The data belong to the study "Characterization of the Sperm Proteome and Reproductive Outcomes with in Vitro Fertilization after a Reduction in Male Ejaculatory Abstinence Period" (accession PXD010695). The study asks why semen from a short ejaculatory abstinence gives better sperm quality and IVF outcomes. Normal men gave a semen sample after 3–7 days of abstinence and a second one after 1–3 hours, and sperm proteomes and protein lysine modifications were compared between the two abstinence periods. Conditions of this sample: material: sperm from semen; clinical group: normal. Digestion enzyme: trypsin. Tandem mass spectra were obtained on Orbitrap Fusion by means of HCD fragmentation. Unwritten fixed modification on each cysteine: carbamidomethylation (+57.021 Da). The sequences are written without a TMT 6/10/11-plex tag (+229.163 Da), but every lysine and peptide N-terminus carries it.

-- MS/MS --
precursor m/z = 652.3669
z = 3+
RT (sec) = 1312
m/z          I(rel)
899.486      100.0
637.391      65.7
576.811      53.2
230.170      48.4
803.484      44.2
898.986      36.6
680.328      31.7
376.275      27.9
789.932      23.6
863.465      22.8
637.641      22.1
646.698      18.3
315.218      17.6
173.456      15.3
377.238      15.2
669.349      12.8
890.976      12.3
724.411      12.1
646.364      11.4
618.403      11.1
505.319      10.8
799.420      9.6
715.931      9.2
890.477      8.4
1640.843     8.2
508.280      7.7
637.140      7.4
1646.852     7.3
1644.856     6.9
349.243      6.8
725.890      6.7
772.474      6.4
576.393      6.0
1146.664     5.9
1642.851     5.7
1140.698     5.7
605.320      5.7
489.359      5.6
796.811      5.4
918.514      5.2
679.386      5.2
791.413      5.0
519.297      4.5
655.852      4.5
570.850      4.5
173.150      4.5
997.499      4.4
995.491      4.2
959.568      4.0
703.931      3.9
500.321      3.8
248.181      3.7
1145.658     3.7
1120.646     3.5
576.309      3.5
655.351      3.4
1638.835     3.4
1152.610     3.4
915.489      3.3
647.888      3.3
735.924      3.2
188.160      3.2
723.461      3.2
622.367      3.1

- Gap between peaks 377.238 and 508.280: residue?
  The interval measures 131.042 and matches methionine (M), residue mass 131.040.

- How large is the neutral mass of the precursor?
  M = (m/z − 1.00728) × 3 = 1954.079 Da.

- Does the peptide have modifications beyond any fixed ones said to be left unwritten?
  No.

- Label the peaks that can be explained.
  376.275: y1
505.319: y2
618.403: y3
803.484: y5
918.514: y6
724.411: y9^2
789.932: y10^2
377.238: b1
508.280: b2
680.328: b4
519.297: b5^2
1152.610: b6
576.811: b6^2
605.320: b7^2
669.349: b8^2
725.890: b9^2
349.243: a1
646.364: precursor-H2O^3
646.698: precursor-NH3^3
230.170: intact tag

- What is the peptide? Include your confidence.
  1) FMGDKDGQLEK (prob. 0.99)

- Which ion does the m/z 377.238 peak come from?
  At m/z 377.238: b1, corresponding to the first residue (F), charge 1+.

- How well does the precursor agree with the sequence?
  The theoretical value, m/z 652.3674, yields a relative error of -0.7 ppm.

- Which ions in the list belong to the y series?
  y1, y2, y3, y5, y6, y9 and y10.

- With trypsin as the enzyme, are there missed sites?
  Uncut after K5; total 1.